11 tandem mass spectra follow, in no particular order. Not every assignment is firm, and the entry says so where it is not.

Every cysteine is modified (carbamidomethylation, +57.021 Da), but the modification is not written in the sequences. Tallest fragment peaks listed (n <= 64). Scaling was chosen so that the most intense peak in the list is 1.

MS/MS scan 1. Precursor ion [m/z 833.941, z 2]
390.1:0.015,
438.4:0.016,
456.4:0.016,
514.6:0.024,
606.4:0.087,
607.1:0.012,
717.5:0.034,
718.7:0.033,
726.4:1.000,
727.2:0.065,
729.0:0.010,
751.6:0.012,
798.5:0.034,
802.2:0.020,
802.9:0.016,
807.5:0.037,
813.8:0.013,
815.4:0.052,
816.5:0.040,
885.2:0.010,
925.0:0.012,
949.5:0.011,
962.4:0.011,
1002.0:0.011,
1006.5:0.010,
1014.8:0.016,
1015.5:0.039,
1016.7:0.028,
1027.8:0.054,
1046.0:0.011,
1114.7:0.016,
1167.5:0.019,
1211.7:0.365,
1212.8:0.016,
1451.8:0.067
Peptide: SQPE[Methyl]PSPVLSQLSQR - 40%; alternatively none of these - 60%
Fragment annotation: y9^2 514.6, y11^2 606.4, y13-18^2 717.5, y13^2 726.4, y9 1027.8, y11 1211.7, y11 13C 1212.8, y13 1451.8

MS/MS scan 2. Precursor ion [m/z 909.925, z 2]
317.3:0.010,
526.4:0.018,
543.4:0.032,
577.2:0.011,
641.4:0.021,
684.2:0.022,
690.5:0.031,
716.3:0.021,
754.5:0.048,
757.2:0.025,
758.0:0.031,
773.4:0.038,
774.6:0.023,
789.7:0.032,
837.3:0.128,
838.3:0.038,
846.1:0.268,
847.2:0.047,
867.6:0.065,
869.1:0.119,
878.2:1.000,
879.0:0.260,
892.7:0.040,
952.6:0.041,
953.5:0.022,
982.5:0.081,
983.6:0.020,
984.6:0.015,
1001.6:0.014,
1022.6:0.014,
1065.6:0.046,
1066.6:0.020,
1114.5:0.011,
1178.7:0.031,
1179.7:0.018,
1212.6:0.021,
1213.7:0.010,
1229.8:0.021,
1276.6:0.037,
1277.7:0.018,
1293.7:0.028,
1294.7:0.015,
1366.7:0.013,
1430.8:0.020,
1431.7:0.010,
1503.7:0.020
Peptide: AAVM[Oxidation]HDILDMM[Dioxidation]PEGIK - 55%; alternatively AAVM[Oxidation]HDILDM[Dioxidation]MPEGIK - 35%
Protein: Pre-mRNA-processing-splicing factor 8 (PRPF8, Q6P2Q9)
Fragment annotation for the leading candidate: y3 317.3, y5 543.4, b6 641.4, b7 754.5, y13^2 789.7, y7 837.3, y7 13C 838.3, b8 867.6, y8 952.6, y8 13C 953.5, b9 982.5, b9 13C 983.6, y9 1065.6, y9 13C 1066.6, y10 1178.7, y10 13C 1179.7, y11 1293.7, y11 13C 1294.7, y12 1430.8, y12 13C 1431.7

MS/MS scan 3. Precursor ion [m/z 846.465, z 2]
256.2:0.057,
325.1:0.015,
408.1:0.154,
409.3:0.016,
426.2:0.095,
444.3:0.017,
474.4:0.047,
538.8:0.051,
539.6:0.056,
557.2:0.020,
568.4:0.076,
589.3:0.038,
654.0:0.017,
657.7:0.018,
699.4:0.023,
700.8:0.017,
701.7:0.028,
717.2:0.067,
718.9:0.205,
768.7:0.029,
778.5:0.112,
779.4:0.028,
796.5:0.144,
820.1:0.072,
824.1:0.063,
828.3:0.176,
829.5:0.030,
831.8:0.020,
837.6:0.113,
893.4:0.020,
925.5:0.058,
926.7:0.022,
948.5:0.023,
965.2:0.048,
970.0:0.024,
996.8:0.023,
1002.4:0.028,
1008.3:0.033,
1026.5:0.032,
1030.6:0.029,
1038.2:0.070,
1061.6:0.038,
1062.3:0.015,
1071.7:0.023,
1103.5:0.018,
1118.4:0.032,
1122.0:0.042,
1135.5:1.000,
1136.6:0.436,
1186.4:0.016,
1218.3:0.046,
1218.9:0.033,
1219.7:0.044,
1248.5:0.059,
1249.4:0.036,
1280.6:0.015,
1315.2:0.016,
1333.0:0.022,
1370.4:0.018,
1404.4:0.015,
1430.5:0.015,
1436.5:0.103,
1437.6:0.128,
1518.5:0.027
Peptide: [Delta:H(2)C(2)]-CPLPCIPTLIGTPVK - 15%; alternatively EEGKLPSLGNAPAPRR - 10%; alternatively [Delta:H(2)C(2)]-CPLCPIPTLIGTPVK - 10%; alternatively none of these - 65%
Fragment annotation for the leading candidate: y3-18 325.1, y4-18 426.2, y8 828.3, y8 13C 829.5, precursor-18^2 837.6, y9 925.5, y9 13C 926.7, b8 965.2, b11 1248.5, b11 13C 1249.4

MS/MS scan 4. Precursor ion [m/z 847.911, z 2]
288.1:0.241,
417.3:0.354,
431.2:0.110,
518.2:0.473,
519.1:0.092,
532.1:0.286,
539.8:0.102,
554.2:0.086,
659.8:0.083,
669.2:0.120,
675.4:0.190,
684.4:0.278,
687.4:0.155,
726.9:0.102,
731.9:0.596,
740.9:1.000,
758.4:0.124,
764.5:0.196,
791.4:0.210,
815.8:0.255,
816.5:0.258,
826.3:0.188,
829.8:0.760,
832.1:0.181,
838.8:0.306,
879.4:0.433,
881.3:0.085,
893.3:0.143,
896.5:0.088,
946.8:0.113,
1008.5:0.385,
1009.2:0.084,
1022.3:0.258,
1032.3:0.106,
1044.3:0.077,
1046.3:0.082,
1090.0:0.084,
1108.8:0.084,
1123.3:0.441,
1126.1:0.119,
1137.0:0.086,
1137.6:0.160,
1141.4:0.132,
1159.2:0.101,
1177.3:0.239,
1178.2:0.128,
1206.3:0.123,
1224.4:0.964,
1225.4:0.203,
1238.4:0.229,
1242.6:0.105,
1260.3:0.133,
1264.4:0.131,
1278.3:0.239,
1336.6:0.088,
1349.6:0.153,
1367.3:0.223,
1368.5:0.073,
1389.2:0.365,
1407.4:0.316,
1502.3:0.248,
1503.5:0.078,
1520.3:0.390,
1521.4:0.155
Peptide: ITLE[Methyl]TDEDM[Oxidation]VTEIR - 85%; alternatively none of these - 15%
Elemental formula: C70H119N17O29S; Calculated mass: 1693.8080 Da; Protein: Splicing factor 3B subunit 3 (SF3B3, Q15393)
Fragment annotation: y2 288.1, y3 417.3, y4 518.2, y4 13C 519.1, b5-18 554.2, b6-18 669.2, y11^2 684.4, b6 687.4, y12^2 740.9, y13^2 791.4, precursor-18^2 838.8, y7 879.4, y8 1008.5, y9 1123.3, b10 1177.3, b10 13C 1178.2, y10-18 1206.3, y10 1224.4, y10 13C 1225.4, b11-18 1260.3, b11 1278.3, y11 1367.3, y11 13C 1368.5, b12 1407.4, b13 1520.3, b13 13C 1521.4

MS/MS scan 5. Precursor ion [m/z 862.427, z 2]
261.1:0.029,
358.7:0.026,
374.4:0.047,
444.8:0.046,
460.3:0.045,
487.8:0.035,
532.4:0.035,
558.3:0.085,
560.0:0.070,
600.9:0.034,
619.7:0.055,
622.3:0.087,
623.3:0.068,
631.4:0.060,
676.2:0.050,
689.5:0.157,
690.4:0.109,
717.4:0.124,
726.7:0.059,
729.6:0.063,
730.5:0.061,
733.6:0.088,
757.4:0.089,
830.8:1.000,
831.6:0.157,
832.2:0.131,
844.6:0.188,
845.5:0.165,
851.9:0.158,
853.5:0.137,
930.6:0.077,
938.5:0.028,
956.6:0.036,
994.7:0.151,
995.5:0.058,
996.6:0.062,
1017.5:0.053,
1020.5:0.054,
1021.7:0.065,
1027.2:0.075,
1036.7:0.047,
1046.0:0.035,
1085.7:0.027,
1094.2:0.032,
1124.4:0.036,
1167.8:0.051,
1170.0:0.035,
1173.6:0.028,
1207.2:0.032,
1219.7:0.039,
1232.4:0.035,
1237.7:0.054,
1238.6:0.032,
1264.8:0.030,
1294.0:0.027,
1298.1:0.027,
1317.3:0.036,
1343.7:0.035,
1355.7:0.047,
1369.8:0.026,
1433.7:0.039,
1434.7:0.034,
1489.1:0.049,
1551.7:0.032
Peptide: [Delta:H(2)C(2)]-YAILNEPFKGEM[Oxidation]NR - 40%; alternatively none of these - 60%
Fragment annotation: b2 261.1, b3 374.4, y5 622.3, y6-17 733.6, precursor-18^2 853.5, b8-18 956.6, y8 994.7, y8 13C 995.5, b9-17 1085.7, y10-18 1219.7, y10 1237.7, y10 13C 1238.6

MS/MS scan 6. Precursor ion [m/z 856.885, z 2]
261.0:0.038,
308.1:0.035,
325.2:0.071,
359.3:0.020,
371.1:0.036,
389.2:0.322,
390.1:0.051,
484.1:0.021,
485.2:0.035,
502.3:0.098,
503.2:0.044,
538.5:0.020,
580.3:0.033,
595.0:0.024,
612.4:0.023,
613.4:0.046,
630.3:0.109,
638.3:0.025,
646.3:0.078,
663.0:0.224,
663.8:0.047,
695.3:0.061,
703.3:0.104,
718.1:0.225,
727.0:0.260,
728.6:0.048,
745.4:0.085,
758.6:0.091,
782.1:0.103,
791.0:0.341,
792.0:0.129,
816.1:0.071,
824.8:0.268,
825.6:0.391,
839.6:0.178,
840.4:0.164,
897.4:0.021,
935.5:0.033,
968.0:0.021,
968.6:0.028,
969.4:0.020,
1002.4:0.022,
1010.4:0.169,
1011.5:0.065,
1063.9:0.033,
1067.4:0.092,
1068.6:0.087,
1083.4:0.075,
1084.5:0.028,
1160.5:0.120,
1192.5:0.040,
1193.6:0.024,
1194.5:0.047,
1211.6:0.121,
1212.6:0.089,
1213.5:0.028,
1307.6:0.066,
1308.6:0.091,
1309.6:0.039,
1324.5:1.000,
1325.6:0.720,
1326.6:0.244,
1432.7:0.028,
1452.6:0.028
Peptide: M[Oxidation]LQPCGPPADKPE[Methyl]EN - 45%; alternatively M[Oxidation]LQPCGPPADKPEE[Methyl]N - 45%
Protein: Splicing factor 3B subunit 5 (SF3B5, Q9BWJ5)
Fragment annotation for the leading candidate: b2 261.0, b3-18 371.1, b3 389.2, b3 13C 390.1, y4-18 484.1, y4-17 485.2, y4 502.3, y4 13C 503.2, y5-18 612.4, y5-17 613.4, y5 630.3, b5 646.3, y12^2 663.0, b6 703.3, y13^2 727.0, y6 745.4, b14^2 791.0, b8 897.4, y9 1010.4, y9 13C 1011.5, y10 1067.4, b10 1083.4, b10 13C 1084.5, b11-17 1194.5, b11 1211.6, b11 13C 1212.6, y12-17 1307.6, b12 1308.6, b12 13C 1309.6, y12 1324.5, y12 13C 1325.6, y13 1452.6

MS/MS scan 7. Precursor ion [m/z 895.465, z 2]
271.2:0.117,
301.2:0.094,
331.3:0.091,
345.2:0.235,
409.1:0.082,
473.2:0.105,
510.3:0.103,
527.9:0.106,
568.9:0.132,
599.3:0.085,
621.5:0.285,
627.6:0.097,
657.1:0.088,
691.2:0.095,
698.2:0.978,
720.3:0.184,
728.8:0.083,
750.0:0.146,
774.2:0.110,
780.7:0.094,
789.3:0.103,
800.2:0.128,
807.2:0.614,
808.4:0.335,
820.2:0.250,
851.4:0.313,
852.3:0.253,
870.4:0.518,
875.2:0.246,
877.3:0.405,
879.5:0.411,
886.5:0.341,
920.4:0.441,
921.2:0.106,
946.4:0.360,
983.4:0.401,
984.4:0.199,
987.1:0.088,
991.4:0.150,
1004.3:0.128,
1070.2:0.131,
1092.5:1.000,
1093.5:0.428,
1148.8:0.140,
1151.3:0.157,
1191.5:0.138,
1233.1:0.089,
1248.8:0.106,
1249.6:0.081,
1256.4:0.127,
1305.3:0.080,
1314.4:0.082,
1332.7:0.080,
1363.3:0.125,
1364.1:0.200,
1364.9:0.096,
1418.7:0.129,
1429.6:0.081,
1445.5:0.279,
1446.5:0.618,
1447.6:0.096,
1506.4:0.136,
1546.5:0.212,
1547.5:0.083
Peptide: DPAE[Methyl]DGVTALSVYLTPK - 75%; alternatively D[Methyl]PAEDGVTALSVYLTPK - 10%; alternatively none of these - 15%
Protein: SH3KBP1-binding protein 1 (SHKBP1, Q8TBC3)
Fragment annotation for the leading candidate: y3 345.2, b4-18 409.1, b6 599.3, y5 621.5, b7 698.2, y6 720.3, y7-18 or y15^2 789.3, y7 807.2, b9 870.4, precursor-18^2 886.5, y8 920.4, y8 13C 921.2, b10 983.4, b10 13C 984.4, y9 991.4, y10 1092.5, y10 13C 1093.5, y11 1191.5, y12 1248.8, b13-18 1314.4, b13 1332.7, b14 1445.5, b15 1546.5, b15 13C 1547.5

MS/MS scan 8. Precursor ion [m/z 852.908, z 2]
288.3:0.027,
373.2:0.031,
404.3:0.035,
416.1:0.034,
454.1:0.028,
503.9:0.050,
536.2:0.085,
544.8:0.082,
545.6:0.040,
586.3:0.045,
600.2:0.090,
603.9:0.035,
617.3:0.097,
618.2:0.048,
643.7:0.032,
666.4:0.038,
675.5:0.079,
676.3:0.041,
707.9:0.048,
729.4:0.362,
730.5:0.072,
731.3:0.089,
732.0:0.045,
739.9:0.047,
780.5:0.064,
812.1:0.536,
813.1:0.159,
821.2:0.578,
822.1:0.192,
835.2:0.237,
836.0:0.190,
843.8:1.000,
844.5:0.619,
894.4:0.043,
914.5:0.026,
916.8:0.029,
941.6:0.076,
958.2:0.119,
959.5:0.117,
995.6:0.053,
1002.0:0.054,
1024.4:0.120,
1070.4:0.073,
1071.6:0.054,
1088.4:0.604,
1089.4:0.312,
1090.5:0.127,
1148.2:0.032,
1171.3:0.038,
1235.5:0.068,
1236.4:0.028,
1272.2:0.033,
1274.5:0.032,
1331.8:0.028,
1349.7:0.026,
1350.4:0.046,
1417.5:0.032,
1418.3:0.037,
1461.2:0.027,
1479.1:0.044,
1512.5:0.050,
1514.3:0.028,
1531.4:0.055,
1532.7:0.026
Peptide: LLENM[Oxidation]PM[Dioxidation]PWEQIR - 70%; alternatively LLENM[Oxidation]PMPW[Dioxidation]EQIR - 5%; alternatively none of these - 25%
Fragment annotation for the leading candidate: y2 288.3, y3 416.1, y8-18^2 or y8-17^2 536.2, y8^2 544.8, b5-17 600.2, b5 617.3, b5 13C 618.2, y10^2 675.5, y5 731.3, y11^2 739.9, precursor-18^2 843.8, y8-18 1070.4, y8 1088.4, y8 13C 1089.4, y9 1235.5, y9 13C 1236.4, y10 1349.7, b11 1417.5, b12-18 1512.5

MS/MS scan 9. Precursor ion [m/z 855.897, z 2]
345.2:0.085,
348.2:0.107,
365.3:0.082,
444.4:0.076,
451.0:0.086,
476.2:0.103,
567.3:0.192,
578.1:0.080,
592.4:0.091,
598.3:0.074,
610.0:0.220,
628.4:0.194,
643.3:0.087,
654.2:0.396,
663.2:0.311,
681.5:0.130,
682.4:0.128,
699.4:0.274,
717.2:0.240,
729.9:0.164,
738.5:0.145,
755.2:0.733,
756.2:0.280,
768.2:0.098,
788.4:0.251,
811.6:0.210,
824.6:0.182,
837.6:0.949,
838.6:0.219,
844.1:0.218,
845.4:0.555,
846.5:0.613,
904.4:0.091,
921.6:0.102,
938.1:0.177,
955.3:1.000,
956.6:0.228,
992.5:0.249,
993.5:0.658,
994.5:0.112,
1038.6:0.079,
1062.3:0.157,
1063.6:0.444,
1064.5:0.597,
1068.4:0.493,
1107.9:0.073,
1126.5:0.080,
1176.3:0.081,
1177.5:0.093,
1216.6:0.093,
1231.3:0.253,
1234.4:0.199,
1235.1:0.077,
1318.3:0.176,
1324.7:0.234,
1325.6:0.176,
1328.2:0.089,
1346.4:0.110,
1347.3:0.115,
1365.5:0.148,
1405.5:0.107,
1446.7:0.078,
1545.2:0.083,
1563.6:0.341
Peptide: LMRRM[Oxidation]CGFYSSASK with an M+1 precursor - 25%; alternatively LM[Oxidation]RRMCGFYSSASK with an M+1 precursor - 20%; alternatively none of these - 55%
Fragment annotation for the leading candidate: b7-17 904.4, b8 1068.4, b9 1231.3, b11 1405.5, b13 1563.6

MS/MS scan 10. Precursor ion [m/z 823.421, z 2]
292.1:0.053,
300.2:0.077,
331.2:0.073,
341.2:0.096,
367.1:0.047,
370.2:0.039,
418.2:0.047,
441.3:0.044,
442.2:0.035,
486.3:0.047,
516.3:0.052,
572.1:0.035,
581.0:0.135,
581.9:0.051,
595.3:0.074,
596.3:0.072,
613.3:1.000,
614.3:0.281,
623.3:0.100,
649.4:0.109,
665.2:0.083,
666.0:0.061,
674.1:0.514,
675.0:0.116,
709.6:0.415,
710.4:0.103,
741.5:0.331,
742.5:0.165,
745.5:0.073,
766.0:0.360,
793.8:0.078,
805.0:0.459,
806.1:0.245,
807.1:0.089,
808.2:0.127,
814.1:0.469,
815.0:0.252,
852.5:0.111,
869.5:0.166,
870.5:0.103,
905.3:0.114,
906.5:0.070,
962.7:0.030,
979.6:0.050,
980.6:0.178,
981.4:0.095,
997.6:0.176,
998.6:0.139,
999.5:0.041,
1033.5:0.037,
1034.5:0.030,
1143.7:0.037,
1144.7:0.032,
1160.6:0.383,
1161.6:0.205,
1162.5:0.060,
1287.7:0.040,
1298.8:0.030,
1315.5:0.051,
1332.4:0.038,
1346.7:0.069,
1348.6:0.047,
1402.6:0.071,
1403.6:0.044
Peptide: [Formyl]-HM[Oxidation]DGSFSVKPLKQK - 40%; alternatively none of these - 60%
Fragment annotation: y4 516.3, b5 572.1, y5-18 595.3, y5 613.3, y5 13C 614.3, y6 741.5, y6 13C 742.5, precursor-18^2 814.1, b8 905.3, b8 13C 906.5, b9 1033.5, b9 13C 1034.5, y10-18 1143.7, y10 1161.6, y10 13C 1162.5

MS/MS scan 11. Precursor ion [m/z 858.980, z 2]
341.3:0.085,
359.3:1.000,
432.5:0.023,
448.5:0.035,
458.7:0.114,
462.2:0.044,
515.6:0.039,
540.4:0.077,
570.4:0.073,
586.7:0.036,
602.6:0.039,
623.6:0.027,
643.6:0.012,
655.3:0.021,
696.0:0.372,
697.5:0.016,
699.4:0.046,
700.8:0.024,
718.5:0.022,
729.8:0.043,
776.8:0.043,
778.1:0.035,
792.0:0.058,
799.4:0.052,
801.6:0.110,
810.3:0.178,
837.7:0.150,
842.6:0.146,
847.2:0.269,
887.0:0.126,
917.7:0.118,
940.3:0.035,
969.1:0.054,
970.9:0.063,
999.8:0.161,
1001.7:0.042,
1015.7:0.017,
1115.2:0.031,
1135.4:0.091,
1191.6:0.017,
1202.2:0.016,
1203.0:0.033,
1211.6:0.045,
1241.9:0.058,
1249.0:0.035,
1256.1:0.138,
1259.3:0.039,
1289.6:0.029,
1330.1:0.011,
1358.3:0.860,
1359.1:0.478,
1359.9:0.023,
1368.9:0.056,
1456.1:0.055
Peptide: none found

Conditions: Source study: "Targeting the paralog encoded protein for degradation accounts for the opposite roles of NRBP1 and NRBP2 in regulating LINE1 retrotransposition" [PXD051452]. Species: Homo sapiens. CHAPS lysis, anti-NRBP1/2 or IgG immunoprecipitation on Protein G Dynabeads, 4–12% Bis-Tris gel, in-gel trypsin digestion; nanoLC C18 on LTQ Orbitrap XL (TOP5) or Orbitrap Elite (TOP25), data-dependent acquisition. Protein digestion was performed with trypsin. Fragment masses are of low resolution, good to about 0.5 m/z.